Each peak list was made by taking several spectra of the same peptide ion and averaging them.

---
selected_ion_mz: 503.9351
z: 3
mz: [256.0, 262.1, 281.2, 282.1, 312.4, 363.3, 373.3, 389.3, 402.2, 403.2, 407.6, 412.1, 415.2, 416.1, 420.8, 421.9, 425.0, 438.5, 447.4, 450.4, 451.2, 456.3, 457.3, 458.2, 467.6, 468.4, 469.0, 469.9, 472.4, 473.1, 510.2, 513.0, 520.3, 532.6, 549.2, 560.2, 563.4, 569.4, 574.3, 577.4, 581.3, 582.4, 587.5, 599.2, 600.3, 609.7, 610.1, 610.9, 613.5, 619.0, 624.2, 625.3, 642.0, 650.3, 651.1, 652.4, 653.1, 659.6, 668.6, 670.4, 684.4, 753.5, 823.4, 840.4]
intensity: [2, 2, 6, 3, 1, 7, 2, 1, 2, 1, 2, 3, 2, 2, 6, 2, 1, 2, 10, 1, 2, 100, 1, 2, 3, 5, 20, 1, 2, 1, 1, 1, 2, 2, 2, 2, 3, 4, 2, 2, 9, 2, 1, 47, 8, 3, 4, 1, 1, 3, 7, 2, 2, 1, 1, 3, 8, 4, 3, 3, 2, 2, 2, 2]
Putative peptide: SSVVLIASENFTSR (prob. 99%)
Mods: none
Elemental formula: C65H108N18O23
Intensity explained: 65%
Taxon: Schizosaccharomyces pombe
Residues the ladder does not order: S1-V3, N10-F11, S13-R14
Ions assigned: y8++ = 456.3; b6 = 599.2; y8-H2O++ = 447.4; b6-H2O = 581.3; b6 iso1 = 600.3; y5 = 624.2; y3 = 363.3; y7++ = 420.8; y10++ = 569.4; b7 = 670.4; y11++ = 619.0; b7-H2O = 652.4; b11++ = 574.3; y6 = 753.5; y2 = 262.1; y7 = 840.4; b6-H2O iso1 = 582.4; y5 iso1 = 625.3

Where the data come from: Source species: Schizosaccharomyces pombe. These are CID spectra. Fragments were measured at unit resolution, so match them within 0.5 m/z.